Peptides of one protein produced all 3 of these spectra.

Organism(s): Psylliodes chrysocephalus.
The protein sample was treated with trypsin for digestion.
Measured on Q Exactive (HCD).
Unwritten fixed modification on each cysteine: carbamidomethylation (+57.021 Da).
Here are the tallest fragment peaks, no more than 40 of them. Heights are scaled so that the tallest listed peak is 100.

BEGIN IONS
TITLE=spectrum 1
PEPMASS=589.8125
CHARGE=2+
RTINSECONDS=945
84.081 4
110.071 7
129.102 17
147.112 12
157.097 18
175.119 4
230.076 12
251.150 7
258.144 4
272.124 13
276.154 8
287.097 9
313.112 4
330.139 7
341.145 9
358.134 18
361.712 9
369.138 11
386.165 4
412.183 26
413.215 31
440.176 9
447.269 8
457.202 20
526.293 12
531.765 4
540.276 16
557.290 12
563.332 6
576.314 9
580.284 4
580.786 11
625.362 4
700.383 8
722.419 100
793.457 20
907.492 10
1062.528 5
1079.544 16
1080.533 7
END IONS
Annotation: y1 147.112, y2 276.154, y3 413.215, y4 526.293, y5 625.362, y6 722.419, y6^2 361.712, y7 793.457, y8 907.492, y10 1079.544, y10^2 540.276, b2 157.097, b3 272.124, b4 386.165, b5 457.202, y2-18 258.144, y10-17 1062.528, y10-17^2 531.765, b4-17 369.138, b5-17 440.176, a2 129.102, internal DN 230.076, internal IH 251.150, internal GDN 287.097, internal GDNA 358.134, internal PVIH 447.269, internal PVIHE 576.314, Imm-K-17 84.081, Imm-H 110.071
Proposed peptide: VGDNAPVIHEK, almost certain, 99%

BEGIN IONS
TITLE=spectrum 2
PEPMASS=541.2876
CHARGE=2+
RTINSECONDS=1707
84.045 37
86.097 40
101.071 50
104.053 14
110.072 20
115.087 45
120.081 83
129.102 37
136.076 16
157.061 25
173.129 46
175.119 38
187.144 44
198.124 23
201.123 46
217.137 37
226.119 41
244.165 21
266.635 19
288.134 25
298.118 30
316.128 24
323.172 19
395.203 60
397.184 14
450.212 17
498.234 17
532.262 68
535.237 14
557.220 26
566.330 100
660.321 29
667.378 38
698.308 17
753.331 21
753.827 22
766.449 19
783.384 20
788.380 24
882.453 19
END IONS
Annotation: y2 244.165, y5 566.330, y6 667.378, y7 766.449, b2 316.128, y1-18 129.102, b2-18 298.118, b3-18 397.184, b4-18 498.234, a2 288.134, internal PPQ 323.172, Imm-E-18 84.045, Imm-Q 101.071
Proposed peptide: EWVTPPQPK, almost certain, 99%

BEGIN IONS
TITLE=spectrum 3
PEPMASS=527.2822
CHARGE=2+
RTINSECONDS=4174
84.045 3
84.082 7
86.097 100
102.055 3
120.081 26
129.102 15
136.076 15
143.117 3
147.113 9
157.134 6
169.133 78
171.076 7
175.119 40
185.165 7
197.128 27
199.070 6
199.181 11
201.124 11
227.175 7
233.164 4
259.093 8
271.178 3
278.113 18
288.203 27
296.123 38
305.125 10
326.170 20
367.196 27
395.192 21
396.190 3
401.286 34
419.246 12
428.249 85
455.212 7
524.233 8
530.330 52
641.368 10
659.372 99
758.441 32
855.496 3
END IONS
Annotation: y1 175.119, y2 288.203, y3 401.286, y4 530.330, y5 659.372, y6 758.441, y7 855.496, y7^2 428.249, b2 199.070, b3 296.123, b4 395.192, b5 524.233, y2-17 271.178, y7-18^2 419.246, b3-18 278.113, a1 84.045, a2 171.076, a4 367.196, internal PV-28 169.133, internal PV 197.128, internal LL-28 199.181, internal LL 227.175, internal EE 259.093, internal PVE 326.170, internal PVEE 455.212, Imm-L/I 86.097, Imm-E 102.055
Proposed peptide: (-17.03)-QSPVEELLR, almost certain, 99%

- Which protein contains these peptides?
  Ig-like domain-containing protein (PSYICH_LOCUS13317, A0A9P0D3B4).